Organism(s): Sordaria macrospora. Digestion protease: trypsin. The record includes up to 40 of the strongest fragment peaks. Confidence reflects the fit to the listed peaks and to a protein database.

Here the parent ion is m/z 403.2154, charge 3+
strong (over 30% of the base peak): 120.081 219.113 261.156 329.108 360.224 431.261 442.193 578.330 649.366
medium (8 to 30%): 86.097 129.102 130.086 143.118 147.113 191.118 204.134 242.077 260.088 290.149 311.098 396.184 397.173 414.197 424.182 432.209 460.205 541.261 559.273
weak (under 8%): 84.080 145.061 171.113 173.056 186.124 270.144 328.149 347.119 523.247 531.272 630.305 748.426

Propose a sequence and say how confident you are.
#1 N[Deamidated]GSSIVAFAVGGK, probability 99%

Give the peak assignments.
immonium F: 120.081
y3: 261.156
y7: 649.366
y5: 431.261
y4: 360.224
y6: 578.330
b5-H2O: 442.193
b4-H2O: 329.108
int AF: 219.113
int AF-CO: 191.118
y1-H2O: 129.102
y2: 204.134
immonium L/I: 86.097
a5: 432.209
b5: 460.205
int AFA: 290.149
y1: 147.113
int VA-CO: 143.118
b3: 260.088
b6-H2O: 541.261
b6: 559.273
b3-H2O: 242.077
y1-NH3: 130.086
b7: 630.305
b4: 347.119
b2: 173.056
int VA: 171.113
immonium K-NH3: 84.080
a2: 145.061
y2-H2O: 186.124

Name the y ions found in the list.
y1, y2, y3, y4, y5, y6 and y7.

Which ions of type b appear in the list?
b2, b3, b4, b5, b6 and b7.